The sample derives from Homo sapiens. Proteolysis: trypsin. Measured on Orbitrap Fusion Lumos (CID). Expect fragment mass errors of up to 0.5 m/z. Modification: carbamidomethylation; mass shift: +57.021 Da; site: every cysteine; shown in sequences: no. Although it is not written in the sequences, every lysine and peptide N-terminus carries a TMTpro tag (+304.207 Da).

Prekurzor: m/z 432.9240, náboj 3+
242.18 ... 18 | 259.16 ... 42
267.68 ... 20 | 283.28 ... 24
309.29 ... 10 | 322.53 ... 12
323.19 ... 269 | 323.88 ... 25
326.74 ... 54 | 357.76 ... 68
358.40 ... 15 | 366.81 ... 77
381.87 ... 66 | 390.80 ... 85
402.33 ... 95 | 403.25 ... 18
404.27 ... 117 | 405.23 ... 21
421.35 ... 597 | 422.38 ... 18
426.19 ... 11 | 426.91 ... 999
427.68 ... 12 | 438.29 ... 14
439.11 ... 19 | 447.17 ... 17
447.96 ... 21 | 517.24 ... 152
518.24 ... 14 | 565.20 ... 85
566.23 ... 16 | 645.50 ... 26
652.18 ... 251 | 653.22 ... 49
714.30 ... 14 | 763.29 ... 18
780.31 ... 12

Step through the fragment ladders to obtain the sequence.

The neutral mass calculated from the precursor m/z 432.9240 and charge 3+ is 1295.750 Da.

y-ion series, C-terminus onward, starting at 19.018 (water plus a proton):
y 402.33: +383.31 = a gap, left open
y 565.20: +162.87 = Y
y 652.18: +86.98 = S
MH+ exceeds the last y ion by 644.58, corresponding to a gap, left open

b-ion series, N-terminus onward, starting at 1.007 (a proton):
b1 404.27: +403.26 = V with the terminal +304.21
b2 517.24: +112.97 = L/I
b3 645.50: +128.26 = Q

Reading, N- to C-terminus: VLQSY<gap 383.31> (unresolved stretches are given as masses). L is written for L/I.

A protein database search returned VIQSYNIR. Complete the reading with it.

Gap 383.31 -> NIR (383.228)
The peptide's calculated mass is 1295.752 Da.

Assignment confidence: 99%
Ion assignments: 402.33: y3, 565.20: y4, 283.28: y4²⁺, 652.18: y5, 326.74: y5²⁺, 390.80: y6²⁺, 404.27: b1, 517.24: b2, 645.50: b3, 323.19: b3²⁺, 366.81: b4²⁺, 381.87: y6-H2O²⁺, 357.76: b4-H2O²⁺, 426.91: precursor-H2O³⁺, 403.25: y3 isotope, 405.23: b1 isotope, 518.24: b2 isotope, 566.23: y4 isotope, 653.22: y5 isotope